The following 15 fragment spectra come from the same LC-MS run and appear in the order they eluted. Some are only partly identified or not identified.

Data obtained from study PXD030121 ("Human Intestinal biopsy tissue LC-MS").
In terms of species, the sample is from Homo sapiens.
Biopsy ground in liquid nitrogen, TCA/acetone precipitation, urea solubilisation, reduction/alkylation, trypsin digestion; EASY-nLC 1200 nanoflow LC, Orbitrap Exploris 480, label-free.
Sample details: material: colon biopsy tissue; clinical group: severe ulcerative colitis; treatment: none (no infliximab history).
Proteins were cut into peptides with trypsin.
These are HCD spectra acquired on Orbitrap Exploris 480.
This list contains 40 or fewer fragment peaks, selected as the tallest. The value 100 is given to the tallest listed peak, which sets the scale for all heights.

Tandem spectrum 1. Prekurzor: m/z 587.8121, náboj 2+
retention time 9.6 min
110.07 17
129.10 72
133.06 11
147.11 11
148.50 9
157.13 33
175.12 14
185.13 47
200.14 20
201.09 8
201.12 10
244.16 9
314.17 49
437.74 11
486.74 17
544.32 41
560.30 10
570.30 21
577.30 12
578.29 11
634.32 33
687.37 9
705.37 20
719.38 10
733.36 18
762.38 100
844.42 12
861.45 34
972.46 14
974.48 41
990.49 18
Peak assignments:
y_1 +R 175.12
y_5 577.30
y_6 +G 634.32
y_7 +A 705.37
y_8 +G 762.38
y_9 +V 861.45
y_10 +E 990.49
b_2 +IA 185.13
b_3 +E 314.17
a_2 157.13
internal-AE 201.09
Sequences that fit:
1. IAEVGAGGSK[Carbamyl]SR (85%)
2. other (15%)

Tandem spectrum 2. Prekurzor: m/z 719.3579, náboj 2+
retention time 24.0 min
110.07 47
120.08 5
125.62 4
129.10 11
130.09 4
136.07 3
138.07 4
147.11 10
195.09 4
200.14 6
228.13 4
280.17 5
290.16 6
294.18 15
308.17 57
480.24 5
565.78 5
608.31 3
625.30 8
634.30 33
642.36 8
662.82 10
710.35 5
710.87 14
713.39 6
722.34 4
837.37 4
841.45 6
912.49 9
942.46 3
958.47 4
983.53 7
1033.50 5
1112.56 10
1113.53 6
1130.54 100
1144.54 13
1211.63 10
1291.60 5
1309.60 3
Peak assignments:
y_1 +K 147.11
y_2 +F 294.18
y_4 +GE 480.24
y_5 +Q 608.31
y_6 +N 722.34
y_9 +DT[Dehydrated]L 1033.50
y_10 +P 1130.54
y_10++ 565.78
y_11++ +H 634.30
y_12++ +G 662.82
b_3 +LGH 308.17
b_9 958.47
b_11 +GE 1144.54
b_12 +F 1291.60
y_1-H2O 129.10
y_1-NH3 130.09
y_10-NH3 1113.53
y_11-H2O++ 625.30
b_3-H2O 290.16
a_3 280.17
precursor-H2O++ 710.35
internal-GH 195.09
internal-LN-CO 200.14
internal-LN 228.13
immonium H 110.07
immonium F 120.08
Sequences that fit:
1. LGHPDT[Dehydrated]LNQGEFK (50%)
2. LGHPD[Dehydrated]TLNQGEFK (35%)
Too few site-determining ions to place the modification firmly.

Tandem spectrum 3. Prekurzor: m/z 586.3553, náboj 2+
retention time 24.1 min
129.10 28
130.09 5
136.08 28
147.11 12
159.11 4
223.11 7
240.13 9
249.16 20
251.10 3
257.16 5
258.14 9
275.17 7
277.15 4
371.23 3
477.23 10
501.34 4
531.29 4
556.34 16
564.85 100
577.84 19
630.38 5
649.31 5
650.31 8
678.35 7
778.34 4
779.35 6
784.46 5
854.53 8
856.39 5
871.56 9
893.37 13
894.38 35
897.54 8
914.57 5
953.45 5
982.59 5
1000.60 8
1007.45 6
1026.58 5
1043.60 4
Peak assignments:
y_1 +K 147.11
y_2 +Q 275.17
y_4 +LI 501.34
y_5 +E 630.38
y_7 +LK 871.56
y_8 +E 1000.60
b_6 784.46
b_7 +I 897.54
y_1-H2O 129.10
y_1-NH3 130.09
y_2-H2O 257.16
y_2-NH3 258.14
y_3-NH3 371.23
y_7-NH3 854.53
y_8-H2O 982.59
precursor-NH3++ 577.84
Sequences that fit:
1. K[Carbamyl]ELKELIQK (60%)
2. KELK[Carbamyl]ELIQK (30%)
3. other (10%)
Too few site-determining ions to place the modification firmly.

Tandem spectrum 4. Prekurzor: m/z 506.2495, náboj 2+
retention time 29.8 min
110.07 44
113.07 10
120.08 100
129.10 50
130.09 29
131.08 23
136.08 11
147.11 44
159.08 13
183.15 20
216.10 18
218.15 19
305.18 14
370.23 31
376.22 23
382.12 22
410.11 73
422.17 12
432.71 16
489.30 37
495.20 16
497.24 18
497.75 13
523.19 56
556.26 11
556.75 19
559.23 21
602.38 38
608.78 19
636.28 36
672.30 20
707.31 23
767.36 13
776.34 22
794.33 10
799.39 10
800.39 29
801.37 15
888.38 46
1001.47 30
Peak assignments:
y_1 +K 147.11
y_2 +A 218.15
y_3 +S 305.18
y_4 +A 376.22
y_5 +L 489.30
y_6 +L 602.38
y_7++ +H 370.23
b_3 +C[Pyro-carbamidomethyl]EH 410.11
b_4 +L 523.19
b_5 +L 636.28
b_6 +A 707.31
y_1-H2O 129.10
y_1-NH3 130.09
b_7-H2O 776.34
a_3 382.12
a_4 495.20
precursor-H2O++ 497.24
internal-AS-CO 131.08
internal-AS 159.08
immonium H 110.07
Sequences that fit:
1. C[Pyro-carbamidomethyl]EHLLASAK (75%)
2. other (25%)

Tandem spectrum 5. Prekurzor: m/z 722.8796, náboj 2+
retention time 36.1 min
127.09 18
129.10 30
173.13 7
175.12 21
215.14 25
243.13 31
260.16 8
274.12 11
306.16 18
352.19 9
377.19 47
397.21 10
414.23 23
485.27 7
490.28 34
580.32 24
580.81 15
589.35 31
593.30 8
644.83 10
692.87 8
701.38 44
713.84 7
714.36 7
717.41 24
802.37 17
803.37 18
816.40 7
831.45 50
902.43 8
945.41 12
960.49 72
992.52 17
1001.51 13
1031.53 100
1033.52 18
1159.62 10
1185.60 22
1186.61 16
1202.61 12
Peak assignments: no assignments
Sequences that fit: unidentified

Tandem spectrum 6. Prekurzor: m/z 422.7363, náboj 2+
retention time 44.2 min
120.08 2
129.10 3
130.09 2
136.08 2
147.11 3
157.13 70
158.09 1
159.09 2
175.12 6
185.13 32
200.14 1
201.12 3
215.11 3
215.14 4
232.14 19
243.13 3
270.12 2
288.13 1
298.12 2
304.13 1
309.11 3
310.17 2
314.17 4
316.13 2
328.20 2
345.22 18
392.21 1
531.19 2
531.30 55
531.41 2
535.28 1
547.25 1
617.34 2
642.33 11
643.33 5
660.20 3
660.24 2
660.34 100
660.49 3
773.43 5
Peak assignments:
y_1 +R 175.12
y_2 +G 232.14
y_4 +QK[Carbamyl] 531.30
y_5 +E 660.34
y_6 +L 773.43
b_2 +AL 185.13
b_3 +E 314.17
y_1-NH3 158.09
y_2-NH3 215.11
y_5-H2O 642.33
y_5-NH3 643.33
a_2 157.13
internal-LE-CO 215.14
internal-LE 243.13
Sequences that fit:
1. ALEQK[Carbamyl]GR (85%)
2. other (15%)

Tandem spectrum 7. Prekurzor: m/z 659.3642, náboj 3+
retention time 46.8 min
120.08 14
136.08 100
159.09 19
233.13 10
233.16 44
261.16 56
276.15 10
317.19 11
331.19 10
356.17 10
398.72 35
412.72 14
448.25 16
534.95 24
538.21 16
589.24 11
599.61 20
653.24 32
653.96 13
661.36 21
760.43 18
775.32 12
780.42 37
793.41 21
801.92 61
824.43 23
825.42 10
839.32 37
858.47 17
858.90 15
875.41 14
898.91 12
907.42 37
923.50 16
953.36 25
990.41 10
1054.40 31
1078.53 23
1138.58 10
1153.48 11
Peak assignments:
y_2 +EK 276.15
y_9 1078.53
y_13++ 801.92
y_13+++ 534.95
y_14++ +I 858.47
b_2 +IF 261.16
y_13-NH3++ 793.41
a_2 233.16
immonium F 120.08
Sequences that fit:
1. IFIPK[Carbamyl]QKPVQTFTEEK (30%)
2. IFIPKQK[Carbamyl]PVQTFTEEK (5%)
3. other (65%)
Too few site-determining ions to place the modification firmly.

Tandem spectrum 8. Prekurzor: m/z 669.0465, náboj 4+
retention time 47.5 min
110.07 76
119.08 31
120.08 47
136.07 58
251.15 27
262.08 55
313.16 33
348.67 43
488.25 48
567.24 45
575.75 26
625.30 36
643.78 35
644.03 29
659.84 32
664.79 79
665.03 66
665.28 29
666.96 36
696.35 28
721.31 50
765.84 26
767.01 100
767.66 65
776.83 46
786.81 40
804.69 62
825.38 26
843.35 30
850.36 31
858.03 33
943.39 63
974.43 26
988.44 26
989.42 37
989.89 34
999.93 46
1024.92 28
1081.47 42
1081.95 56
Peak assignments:
y_4 488.25
y_5 +H 625.30
y_5++ 313.16
y_6 +A 696.35
y_6++ 348.67
y_7 +E 825.38
y_8 +Y 988.44
y_13++ 776.83
y_14++ +F 850.36
y_14+++ 567.24
y_16++ +GE 943.39
y_17++ +L 999.93
y_17+++ 666.96
y_18++ +Y 1081.47
y_18+++ 721.31
y_19+++ +H 767.01
y_20+++ +L 804.69
y_21+++ +C[Carbamidomethyl] 858.03
b_2 +TC[Carbamidomethyl] 262.08
b_8 974.43
b_11++ +FGE[Cation:Na] 665.28
b_13++ +DQ 786.81
b_14++ +I 843.35
b_16++ +YE 989.42
b_17++ +A 1024.92
precursor-NH3++++ 664.79
internal-LH 251.15
immonium H 110.07
immonium F 120.08
immonium Y 136.07
Sequences that fit:
1. TC[Carbamidomethyl]LHYLGEFGEDQIYEAHQQGR with a sodium ion in place of a proton (+21.982 Da); the site is not settled (90%)

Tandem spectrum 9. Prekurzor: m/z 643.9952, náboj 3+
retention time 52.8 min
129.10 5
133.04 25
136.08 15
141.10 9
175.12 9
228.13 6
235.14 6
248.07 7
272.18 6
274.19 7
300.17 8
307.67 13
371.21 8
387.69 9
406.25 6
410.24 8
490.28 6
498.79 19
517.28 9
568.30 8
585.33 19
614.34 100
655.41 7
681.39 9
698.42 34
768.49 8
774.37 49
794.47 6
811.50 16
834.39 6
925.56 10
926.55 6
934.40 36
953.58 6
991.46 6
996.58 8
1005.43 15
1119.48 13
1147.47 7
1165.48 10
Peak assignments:
y_1 +R 175.12
y_2 +V 274.19
y_4 +GW 517.28
y_5 +P 614.34
y_5++ 307.67
y_6 +C[Carbamidomethyl] 774.37
y_6++ 387.69
y_7 +C[Carbamidomethyl] 934.40
y_8 +A 1005.43
y_9 +N 1119.48
b_5 585.33
b_6 +L 698.42
b_7 +L 811.50
b_7++ 406.25
b_9 +NA 996.58
b_9++ 498.79
b_5-NH3 568.30
b_6-NH3 681.39
b_7-NH3 794.47
b_9-NH3++ 490.28
internal-LN 228.13
immonium C(cam) 133.04
Sequences that fit:
1. KGDK[Carbamyl]ILLNAC[Carbamidomethyl]C[Carbamidomethyl]PGWVR (85%)
2. other (15%)

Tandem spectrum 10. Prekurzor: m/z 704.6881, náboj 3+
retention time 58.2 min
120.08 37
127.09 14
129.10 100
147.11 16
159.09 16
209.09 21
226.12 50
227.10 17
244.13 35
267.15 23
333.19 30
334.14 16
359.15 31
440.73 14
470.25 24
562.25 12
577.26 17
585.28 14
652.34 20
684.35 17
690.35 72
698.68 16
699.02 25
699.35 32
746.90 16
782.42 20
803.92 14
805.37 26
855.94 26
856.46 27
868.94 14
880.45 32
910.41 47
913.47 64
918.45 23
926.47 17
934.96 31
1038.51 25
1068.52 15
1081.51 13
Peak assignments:
y_1 +K 147.11
y_2 +W 333.19
y_3 +H 470.25
y_4 +D 585.28
y_7 +STH 910.41
y_8 +K[Carbamyl] 1081.51
y_13++ 803.92
y_15++ +DF 934.96
b_2 +DK 244.13
b_3 +D 359.15
b_5 +FA 577.26
b_6 +I 690.35
b_7 +D 805.37
b_8 +I 918.45
y_1-H2O 129.10
y_14-NH3++ 868.94
b_2-H2O 226.12
b_2-NH3 227.10
internal-DFA 334.14
immonium F 120.08
immonium W 159.09
Sequences that fit:
1. DKDFAIDIIK[Carbamyl]STHDHWK (85%)
2. other (15%)

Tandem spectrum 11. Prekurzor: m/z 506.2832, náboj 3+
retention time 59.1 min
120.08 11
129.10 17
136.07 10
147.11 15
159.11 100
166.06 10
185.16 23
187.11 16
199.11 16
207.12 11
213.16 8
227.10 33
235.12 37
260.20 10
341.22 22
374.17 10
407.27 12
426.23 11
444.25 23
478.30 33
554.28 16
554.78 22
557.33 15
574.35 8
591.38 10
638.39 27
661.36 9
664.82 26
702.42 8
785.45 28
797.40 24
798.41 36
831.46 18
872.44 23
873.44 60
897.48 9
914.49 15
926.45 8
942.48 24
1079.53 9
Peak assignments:
y_1 +K 147.11
y_2 +L 260.20
y_3 +F 407.27
y_4 +A 478.30
y_5 +I 591.38
b_4 444.25
b_5 +L 557.33
b_7 +Q[Ammonia-loss]E 797.40
b_8 +E 926.45
y_1-H2O 129.10
y_5-NH3 574.35
y_6-H2O 702.42
y_7-H2O 831.46
y_8-H2O 942.48
b_4-H2O 426.23
immonium F 120.08
Sequences that fit:
1. KVESLQ[Ammonia-loss]EEIAFLK (40%)
2. other (60%)

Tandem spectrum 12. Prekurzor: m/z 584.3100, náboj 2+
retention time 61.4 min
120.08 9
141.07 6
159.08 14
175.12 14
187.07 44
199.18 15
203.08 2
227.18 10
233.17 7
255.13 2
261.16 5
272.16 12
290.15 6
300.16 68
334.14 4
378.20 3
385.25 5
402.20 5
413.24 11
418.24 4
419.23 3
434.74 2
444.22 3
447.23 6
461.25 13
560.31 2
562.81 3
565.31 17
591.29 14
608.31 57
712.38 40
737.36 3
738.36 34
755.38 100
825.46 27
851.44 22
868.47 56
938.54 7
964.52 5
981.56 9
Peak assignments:
y_1 +R 175.12
y_2 +D 290.15
y_3 +K[Carbamyl] 461.25
y_4 +F 608.31
y_5 +F 755.38
y_5++ 378.20
y_6 +L 868.47
y_6++ 434.74
y_7 +I 981.56
b_2 +GE 187.07
b_3 +I 300.16
b_4 +L 413.24
b_5 +F 560.31
y_3-NH3 444.22
y_4-NH3 591.29
y_5-NH3 738.36
y_6-NH3 851.44
y_7-NH3 964.52
a_2 159.08
a_3 272.16
a_4 385.25
internal-IL-CO 199.18
internal-IL 227.18
internal-LF-CO 233.17
internal-LF 261.16
immonium F 120.08
Sequences that fit:
1. GEILFFK[Carbamyl]DR (90%)

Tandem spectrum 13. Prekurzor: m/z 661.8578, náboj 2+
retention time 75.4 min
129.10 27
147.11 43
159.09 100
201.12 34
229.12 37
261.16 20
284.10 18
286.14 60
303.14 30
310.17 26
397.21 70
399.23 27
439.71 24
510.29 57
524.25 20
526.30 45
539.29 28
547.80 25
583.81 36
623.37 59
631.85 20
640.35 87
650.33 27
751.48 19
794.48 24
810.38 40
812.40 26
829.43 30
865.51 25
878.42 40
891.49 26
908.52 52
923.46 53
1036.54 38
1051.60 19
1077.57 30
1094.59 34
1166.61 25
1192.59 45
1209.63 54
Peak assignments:
y_1 +K 147.11
y_2 +Y 310.17
y_3 +S 397.21
y_4 +L 510.29
y_5 +I 623.37
y_6 +K[Carbamyl] 794.48
y_7 +N 908.52
y_8 +W 1094.59
y_8++ 547.80
y_9 +D 1209.63
b_2 +ID 229.12
y_1-H2O 129.10
y_7-NH3 891.49
y_8-NH3 1077.57
y_8-NH3++ 539.29
y_9-NH3 1192.59
a_2 201.12
immonium W 159.09
Sequences that fit:
1. IDWNK[Carbamyl]ILSYK (90%)

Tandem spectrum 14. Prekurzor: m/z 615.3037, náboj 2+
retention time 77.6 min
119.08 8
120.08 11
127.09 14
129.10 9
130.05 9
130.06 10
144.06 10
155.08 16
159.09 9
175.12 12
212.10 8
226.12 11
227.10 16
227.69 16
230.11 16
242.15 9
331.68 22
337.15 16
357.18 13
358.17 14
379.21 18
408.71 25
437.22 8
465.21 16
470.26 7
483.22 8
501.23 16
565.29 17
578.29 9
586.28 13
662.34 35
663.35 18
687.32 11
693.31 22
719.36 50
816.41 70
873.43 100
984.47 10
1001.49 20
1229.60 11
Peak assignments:
y_1 +R 175.12
y_3 +GF 379.21
y_4 +W 565.29
y_5 +P 662.34
y_5++ 331.68
y_6 +G 719.36
y_7 +P 816.41
y_7++ 408.71
y_8 +G 873.43
y_8++ 437.22
y_9 +Q 1001.49
b_3 +DLQ 357.18
y_9-NH3 984.47
precursor 1229.60
internal-GP-CO 127.09
internal-GP 155.08
internal-GPG 212.10
internal-LQ 242.15
immonium F 120.08
immonium W 159.09
Sequences that fit:
1. DLQGPGPWGFR (99%)

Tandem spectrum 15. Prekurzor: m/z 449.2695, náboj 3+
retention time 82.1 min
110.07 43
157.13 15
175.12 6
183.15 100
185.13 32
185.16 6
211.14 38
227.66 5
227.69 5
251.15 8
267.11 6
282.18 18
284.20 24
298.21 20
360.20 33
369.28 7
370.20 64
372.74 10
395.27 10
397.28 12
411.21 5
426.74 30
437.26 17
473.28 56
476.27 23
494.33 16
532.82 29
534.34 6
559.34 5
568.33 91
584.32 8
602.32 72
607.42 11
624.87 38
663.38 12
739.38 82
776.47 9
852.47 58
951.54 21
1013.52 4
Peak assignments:
y_1 +R 175.12
y_4 +GAG 360.20
y_5 +L 473.28
y_6 +E 602.32
y_7 +H 739.38
y_7++ 370.20
y_8 +L 852.47
y_8++ 426.74
y_9 +V 951.54
y_9++ 476.27
y_10++ +L 532.82
y_11++ +A 568.33
y_12++ +L 624.87
b_2 +PL 211.14
b_3 +A 282.18
b_4 +L 395.27
b_5 +V 494.33
b_6 +L 607.42
b_7++ +H 372.74
b_8++ +E 437.26
y_6-H2O 584.32
a_2 183.15
internal-LA-CO 157.13
internal-LA 185.13
internal-LH 251.15
internal-HE 267.11
internal-ALV 284.20
internal-LAL 298.21
internal-LALV 397.28
immonium H 110.07
Sequences that fit:
1. PLALVLHELGAGR (99%)